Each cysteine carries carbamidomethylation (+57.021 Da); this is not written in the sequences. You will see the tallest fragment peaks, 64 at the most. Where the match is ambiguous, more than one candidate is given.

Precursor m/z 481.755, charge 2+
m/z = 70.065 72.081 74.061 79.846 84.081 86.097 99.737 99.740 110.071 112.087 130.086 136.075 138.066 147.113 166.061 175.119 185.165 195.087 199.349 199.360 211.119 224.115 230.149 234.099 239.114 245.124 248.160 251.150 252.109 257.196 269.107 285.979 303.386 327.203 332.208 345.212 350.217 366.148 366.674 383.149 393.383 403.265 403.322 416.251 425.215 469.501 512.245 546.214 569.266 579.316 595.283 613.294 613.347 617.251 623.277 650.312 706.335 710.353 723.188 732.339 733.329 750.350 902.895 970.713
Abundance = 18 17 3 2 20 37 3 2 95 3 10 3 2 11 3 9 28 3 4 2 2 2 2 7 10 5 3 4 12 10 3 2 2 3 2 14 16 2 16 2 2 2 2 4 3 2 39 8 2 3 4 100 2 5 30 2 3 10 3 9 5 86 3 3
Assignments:
mz,ion
175.119,y1
425.215,y3
512.245,y4
613.294,y5
750.350,y6
350.217,b3
245.124,y2-NH3
595.283,y5-H2O
732.339,y6-H2O
733.329,y6-NH3
366.674,y6-H2O^2
332.208,b3-H2O
185.165,a2
211.119,internal HT-CO
239.114,internal HT
251.150,internal IH
72.081,V immonium
74.061,T immonium
86.097,L/I immonium
110.071,H immonium
112.087,R-NH3 immonium
136.075,Y immonium
Best hit: VIHTSYSR (99%)
Modified residues: none
Elemental formula: C42H67N13O13
Theoretical neutral mass: 961.4981 Da
Bonds covered: 5 of 7
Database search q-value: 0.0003
Precursor neutral mass: 961.495 Da
Residues the ladder does not order: V1-I2, Y6-S7
Likely interfering peptide: GGHMYAPTK (2+, m/z 481.23): y1 147.113, y2 248.160, b3 252.109, y3 345.212, b4 383.149, y4 416.251, b5 546.214, y5 579.316, b6 617.251, y6 710.353

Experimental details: Origin (species): Schistosoma mansoni. Recorded for this sample: material: esophageal fragment of adult worm; time: adult, 45 days after mouse infection. The digest was prepared with trypsin. Source instrument: Q Exactive HF.